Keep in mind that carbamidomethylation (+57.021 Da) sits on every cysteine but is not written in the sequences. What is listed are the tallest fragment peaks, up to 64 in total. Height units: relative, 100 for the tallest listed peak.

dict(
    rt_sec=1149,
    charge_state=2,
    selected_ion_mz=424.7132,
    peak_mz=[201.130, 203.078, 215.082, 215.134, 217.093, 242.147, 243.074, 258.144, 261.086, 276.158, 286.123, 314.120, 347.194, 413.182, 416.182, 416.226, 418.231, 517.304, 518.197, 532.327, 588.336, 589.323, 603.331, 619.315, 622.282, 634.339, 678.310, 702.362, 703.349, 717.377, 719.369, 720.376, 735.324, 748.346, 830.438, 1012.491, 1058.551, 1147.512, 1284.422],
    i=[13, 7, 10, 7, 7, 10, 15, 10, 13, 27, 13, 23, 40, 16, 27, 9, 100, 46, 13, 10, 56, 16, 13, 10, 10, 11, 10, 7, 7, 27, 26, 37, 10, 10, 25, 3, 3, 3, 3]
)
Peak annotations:
y2 +EK 276.158
y3 +A 347.194
y4 +A 418.231
y5 +V 517.304
y6 +A 588.336
y7 +M 719.369
b2 +EM 261.086
y2-H2O 258.144
y7-NH3 702.362
b3-H2O 314.120
b4-H2O 413.182
Peptide matches:
1. EMAVAAEK - 99%
Calculated monoisotopic mass: 847.4110 Da | Precursor mass error: +1.1 ppm | Share of listed intensity explained: 52% | Bond coverage: 6 of 7 | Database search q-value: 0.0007 | Measured neutral mass: 847.412 Da | Residues whose order the peaks leave open: E7-K8

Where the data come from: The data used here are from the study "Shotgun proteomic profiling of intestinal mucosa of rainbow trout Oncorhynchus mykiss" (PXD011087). Species of origin: Oncorhynchus mykiss. Sample conditions: material: posterior intestinal mucosa; treatment: Yersinia ruckeri biotype 2 (A7959-11) bath exposure; time: 3 days post exposure; extract: FASP tryptic digest. Digestion was done with trypsin. The mass spectrometer was TripleTOF 5600.